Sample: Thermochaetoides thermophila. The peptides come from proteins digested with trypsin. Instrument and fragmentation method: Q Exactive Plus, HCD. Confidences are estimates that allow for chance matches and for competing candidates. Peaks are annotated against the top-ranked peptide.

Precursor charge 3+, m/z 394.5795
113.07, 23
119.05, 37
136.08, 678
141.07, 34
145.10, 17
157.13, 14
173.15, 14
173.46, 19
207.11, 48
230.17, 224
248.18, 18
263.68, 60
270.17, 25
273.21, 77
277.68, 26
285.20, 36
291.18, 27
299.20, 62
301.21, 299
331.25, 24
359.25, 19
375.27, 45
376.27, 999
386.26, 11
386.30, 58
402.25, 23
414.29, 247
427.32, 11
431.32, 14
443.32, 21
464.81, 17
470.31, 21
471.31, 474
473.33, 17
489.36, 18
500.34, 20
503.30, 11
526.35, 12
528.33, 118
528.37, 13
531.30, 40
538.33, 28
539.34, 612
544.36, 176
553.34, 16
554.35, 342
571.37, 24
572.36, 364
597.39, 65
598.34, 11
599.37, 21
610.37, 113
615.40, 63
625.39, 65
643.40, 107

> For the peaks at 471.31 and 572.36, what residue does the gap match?
The peaks are 101.05 apart, matching threonine (T) with residue mass 101.05.

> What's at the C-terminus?
Lysine, K.

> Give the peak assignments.
Y immonium at 136.08, tag ion at 230.17, y2++ at 270.17, a1 at 273.21, b1 at 301.21, y1-NH3 at 359.25, y1 at 376.27, a2 at 386.30, b2 at 414.29, a3 at 443.32, b3 at 471.31, y2 at 539.34, a4 at 544.36, b4-H2O at 554.35, b4 at 572.36, y3 at 610.37, a5 at 615.40, b5-H2O at 625.39, b5 at 643.40

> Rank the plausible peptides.
[TMT6plex]-ALGTAYK[TMT6plex] (very strong)

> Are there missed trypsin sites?
None present.

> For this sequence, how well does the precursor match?
Error -4.6 ppm vs. calculated m/z 394.5813.